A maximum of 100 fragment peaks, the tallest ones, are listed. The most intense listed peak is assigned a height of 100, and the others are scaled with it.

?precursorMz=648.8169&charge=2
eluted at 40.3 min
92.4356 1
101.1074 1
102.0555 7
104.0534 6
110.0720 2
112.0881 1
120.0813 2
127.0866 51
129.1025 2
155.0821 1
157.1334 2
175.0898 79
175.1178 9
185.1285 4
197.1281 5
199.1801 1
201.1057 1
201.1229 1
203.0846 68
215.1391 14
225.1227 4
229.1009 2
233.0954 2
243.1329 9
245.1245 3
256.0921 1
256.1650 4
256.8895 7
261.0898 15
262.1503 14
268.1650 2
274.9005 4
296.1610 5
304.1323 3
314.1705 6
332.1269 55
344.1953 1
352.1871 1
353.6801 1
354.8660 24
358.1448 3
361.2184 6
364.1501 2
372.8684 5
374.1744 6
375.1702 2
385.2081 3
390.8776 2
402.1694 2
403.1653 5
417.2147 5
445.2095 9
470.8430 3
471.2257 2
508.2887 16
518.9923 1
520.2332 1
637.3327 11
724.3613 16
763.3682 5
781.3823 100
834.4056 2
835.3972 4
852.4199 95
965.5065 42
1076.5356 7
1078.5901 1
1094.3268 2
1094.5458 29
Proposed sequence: AMELAGSEFVSR (prob. 0.99)
Calculated monoisotopic mass: 1295.6180 Da; Cleavages seen: 10 of 11; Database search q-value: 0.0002; Observed mass: 1295.619 Da; Stretches of unproven order: A1-M2
Assigned peaks: 102.0555: immonium E, 104.0534: immonium M, 112.0881: immonium R-NH3, 120.0813: immonium F, 157.1334: internal-LA-CO, 175.0898: a2, 175.1178: y1, 185.1285: internal-LA, 203.0846: b2, 215.1391: internal-EL-CO, 225.1227: internal-EL-H2O, 233.0954: internal-ME-CO, 243.1329: internal-EL, 245.1245: y2-NH3, 261.0898: internal-ME, 262.1503: y2, 296.1610: internal-ELA-H2O, 304.1323: a3, 314.1705: internal-ELA, 332.1269: b3, 344.1953: y3-NH3, 353.6801: y6-H2O++, 361.2184: y3, 364.1501: internal-SEF, 374.1744: internal-MEL, 417.2147: a4, 445.2095: b4, 508.2887: y4, 637.3327: y5, 724.3613: y6, 763.3682: y7-H2O, 781.3823: y7, 834.4056: y8-H2O, 835.3972: y8-NH3, 852.4199: y8, 965.5065: y9, 1076.5356: y10-H2O, 1094.5458: y10

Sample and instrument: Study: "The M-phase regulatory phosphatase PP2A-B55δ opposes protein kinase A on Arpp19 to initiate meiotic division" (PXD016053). Species of origin: Xenopus laevis. The enzyme used for digestion was trypsin. The instrument was Q Exactive Plus.